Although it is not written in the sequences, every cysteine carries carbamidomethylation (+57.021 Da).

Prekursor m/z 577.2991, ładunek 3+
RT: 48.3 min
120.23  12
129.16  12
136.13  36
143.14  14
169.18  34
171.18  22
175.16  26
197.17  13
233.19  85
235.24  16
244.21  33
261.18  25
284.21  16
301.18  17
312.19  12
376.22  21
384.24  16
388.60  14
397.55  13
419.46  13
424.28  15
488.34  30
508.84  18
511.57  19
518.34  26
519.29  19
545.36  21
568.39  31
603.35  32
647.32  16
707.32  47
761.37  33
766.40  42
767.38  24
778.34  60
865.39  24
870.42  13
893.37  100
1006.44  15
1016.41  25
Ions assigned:
y1: 175.16
y4: 518.34
y5: 647.32
y6: 761.37
b14^2: 778.34
b7-H2O^2: 384.24
Suggested sequence: KVNDLQSALNETNQR, probability 0.90
Error: -0.0 ppm | Explained intensity: 17% | Protein match: Putative virion structural protein 20 (SPN3US_0167, G5DER0) | Protein positions: 298-312 | Protein's organism: Salmonella phage | Neutral mass: 1728.875 Da

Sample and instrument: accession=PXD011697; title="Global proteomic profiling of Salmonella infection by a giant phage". The specimen is from Salmonella phage SPN3US. Sample conditions: material: cells; medium: M9CA medium with glucose. Proteins were subjected to digestion with trypsin. Spectrometer: Orbitrap Fusion Lumos. Fragments were measured at unit resolution, so match them within 0.5 m/z.